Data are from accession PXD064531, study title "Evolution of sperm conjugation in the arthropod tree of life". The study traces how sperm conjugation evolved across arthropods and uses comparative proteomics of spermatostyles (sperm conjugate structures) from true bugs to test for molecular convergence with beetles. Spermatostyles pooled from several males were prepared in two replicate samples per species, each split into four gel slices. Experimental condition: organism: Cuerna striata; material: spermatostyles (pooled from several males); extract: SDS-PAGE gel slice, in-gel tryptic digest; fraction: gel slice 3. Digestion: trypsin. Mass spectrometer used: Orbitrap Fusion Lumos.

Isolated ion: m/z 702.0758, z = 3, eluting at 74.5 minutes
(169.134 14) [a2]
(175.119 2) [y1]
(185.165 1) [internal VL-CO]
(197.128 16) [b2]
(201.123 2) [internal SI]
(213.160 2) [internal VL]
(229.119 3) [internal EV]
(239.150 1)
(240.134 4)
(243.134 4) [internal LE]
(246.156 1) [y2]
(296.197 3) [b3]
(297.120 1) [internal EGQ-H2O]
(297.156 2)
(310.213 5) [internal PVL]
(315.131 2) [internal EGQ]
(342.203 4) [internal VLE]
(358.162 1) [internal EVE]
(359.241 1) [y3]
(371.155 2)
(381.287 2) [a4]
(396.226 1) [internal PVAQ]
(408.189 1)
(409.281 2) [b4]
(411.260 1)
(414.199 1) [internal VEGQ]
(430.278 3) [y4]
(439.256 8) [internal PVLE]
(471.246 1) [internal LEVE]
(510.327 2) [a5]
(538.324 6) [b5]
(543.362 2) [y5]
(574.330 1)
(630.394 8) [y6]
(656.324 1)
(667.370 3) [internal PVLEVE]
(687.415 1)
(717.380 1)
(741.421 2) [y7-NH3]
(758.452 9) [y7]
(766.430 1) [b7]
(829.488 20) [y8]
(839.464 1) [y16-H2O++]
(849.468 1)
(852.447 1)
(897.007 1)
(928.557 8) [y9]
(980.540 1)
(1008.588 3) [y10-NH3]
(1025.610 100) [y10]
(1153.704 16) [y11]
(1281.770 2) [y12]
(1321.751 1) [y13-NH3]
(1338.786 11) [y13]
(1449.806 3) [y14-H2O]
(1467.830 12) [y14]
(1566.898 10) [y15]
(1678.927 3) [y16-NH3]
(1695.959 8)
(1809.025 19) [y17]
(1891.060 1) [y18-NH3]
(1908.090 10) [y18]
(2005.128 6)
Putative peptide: VPVLEVEGQKPVAQSIAIAR
Confidence in the match: 0.99
PTMs: none | Monoisotopic mass: 2103.2052 Da | Backbone bonds with an ion: 18 of 19 | From protein: glutathione transferase (g.12211, A0A1B6FHP4) | Neutral mass: 2103.206 Da | Order taken from the database: V1-P2